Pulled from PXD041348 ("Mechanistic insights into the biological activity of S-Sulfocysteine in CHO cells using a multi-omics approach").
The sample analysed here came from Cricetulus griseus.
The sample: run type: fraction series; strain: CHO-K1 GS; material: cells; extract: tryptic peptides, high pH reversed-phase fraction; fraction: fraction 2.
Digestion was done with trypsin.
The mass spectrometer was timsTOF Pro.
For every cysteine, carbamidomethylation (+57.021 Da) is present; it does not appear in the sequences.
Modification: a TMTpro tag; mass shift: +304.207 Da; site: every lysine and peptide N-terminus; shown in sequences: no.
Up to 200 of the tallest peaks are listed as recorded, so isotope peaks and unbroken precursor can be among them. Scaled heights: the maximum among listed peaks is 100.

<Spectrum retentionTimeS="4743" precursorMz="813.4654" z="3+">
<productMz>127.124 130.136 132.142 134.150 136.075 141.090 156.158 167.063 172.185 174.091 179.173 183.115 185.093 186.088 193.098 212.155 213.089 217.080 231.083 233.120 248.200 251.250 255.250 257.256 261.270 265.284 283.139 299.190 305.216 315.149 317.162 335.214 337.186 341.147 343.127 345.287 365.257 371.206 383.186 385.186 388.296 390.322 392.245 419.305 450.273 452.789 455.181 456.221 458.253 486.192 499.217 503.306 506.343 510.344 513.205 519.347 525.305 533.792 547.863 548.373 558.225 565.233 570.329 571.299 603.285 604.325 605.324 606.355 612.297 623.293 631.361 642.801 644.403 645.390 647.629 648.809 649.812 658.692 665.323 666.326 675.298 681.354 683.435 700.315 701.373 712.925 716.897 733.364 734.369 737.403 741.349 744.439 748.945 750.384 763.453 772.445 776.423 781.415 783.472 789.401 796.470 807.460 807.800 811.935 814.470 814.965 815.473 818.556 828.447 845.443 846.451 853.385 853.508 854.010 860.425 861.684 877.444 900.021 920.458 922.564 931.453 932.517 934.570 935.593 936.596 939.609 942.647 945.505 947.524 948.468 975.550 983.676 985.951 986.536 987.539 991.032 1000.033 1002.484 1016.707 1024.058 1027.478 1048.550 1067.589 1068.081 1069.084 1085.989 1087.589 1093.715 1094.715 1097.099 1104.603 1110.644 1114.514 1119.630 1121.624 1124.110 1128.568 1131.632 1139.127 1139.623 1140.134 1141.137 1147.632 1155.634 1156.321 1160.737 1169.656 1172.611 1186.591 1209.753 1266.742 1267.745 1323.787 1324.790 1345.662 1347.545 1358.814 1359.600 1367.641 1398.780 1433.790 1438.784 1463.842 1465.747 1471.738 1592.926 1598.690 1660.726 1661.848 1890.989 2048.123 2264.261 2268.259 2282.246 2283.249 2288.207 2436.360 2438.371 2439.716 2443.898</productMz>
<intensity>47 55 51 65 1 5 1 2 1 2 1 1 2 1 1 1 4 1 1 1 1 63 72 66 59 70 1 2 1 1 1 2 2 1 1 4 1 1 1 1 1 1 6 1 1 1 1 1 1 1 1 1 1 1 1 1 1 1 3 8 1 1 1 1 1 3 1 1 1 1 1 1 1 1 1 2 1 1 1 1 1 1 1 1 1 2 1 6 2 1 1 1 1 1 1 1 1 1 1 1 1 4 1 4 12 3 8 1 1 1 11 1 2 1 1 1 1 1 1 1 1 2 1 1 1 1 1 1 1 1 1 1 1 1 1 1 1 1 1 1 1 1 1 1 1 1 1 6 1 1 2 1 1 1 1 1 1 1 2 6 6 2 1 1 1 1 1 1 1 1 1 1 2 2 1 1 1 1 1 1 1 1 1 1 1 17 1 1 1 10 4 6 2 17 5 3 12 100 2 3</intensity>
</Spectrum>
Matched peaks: 127.124 reporter; 130.136 reporter; 132.142 reporter; 134.150 reporter; 305.216 tag ion; 392.245 b1; 519.347 y4^2+; 547.863 y5^2+; 548.373 y2; 604.325 b3; 605.324 b3 13C; 712.925 y9^2+; 733.364 b4; 734.369 b4 13C; 807.460 prec-18^3+; 807.800 prec-18^3+ 13C; 828.447 b5-18; 846.451 b5; 853.508 y12^2+; 854.010 y12^2+ 13C; 975.550 y14^2+; 1024.058 y15^2+; 1172.611 b9; 1209.753 y6; 1323.787 y8; 1324.790 y8 13C; 1592.926 y11; 1890.989 b14; 2438.371 prec
Putative peptide: SPDELPATGGDGGKPK, very likely, 90%
Mods: only the fixed ones
Chemical formula: C88[13C]21H179N21[15N]6O34
Stretches of unproven order: P6-A7, G13-K14, P15-K16